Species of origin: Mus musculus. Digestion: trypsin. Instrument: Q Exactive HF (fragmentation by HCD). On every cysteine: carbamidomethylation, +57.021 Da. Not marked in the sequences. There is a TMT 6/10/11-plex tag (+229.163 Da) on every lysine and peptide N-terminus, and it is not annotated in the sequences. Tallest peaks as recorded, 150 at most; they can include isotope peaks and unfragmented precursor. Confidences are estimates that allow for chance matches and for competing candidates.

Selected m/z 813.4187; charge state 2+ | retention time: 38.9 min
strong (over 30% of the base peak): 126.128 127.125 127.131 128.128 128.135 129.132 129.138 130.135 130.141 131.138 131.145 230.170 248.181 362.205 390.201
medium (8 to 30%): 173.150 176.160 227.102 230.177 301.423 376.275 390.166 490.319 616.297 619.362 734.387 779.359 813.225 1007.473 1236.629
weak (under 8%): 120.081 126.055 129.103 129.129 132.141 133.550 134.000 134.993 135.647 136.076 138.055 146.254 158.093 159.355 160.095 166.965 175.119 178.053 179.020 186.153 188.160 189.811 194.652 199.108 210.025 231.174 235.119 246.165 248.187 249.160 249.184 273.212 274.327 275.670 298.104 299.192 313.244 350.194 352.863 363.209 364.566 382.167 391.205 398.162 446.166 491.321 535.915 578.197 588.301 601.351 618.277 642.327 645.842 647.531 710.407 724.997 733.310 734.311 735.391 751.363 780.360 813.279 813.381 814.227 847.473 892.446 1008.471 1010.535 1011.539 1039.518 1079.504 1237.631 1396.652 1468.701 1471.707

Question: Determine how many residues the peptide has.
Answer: It has 9 residues.

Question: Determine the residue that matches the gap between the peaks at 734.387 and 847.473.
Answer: A residue mass of 113.084, that of leucine or isoleucine (L/I), matches the observed gap of 113.086.

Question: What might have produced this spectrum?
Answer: CPEYLDENK
Estimated probability: 99%

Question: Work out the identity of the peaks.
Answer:
reporter 126.128
reporter 127.125
reporter 127.131
reporter 128.128
reporter 128.135
reporter 129.129
reporter 129.132
reporter 129.138
reporter 130.135
reporter 130.141
reporter 131.138
reporter 131.145
reporter isotope 132.141
Y immonium 136.076
PE-CO internal 199.108
PE internal 227.102
cleaved tag 230.170
cleaved tag isotope 231.174
a1 362.205
a1 isotope 363.209
y1 376.275
PEY internal 390.166
b1 390.201
b1 isotope 391.205
y2 490.319
y2 isotope 491.321
a3 588.301
y3-H2O 601.351
b3 616.297
PEYLD internal 618.277
y3 619.362
y4 734.387
y4 isotope 735.391
a4 751.363
b4 779.359
b4 isotope 780.360
y5 847.473
b5 892.446
b6 1007.473
b6 isotope 1008.471
y6 1010.535
y6 isotope 1011.539
y8 1236.629
y8 isotope 1237.631

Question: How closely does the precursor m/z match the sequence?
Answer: The calculated m/z is 813.4159, so the error is +3.4 ppm.

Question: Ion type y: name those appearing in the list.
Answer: y1, y2, y3, y4, y5, y6 and y8.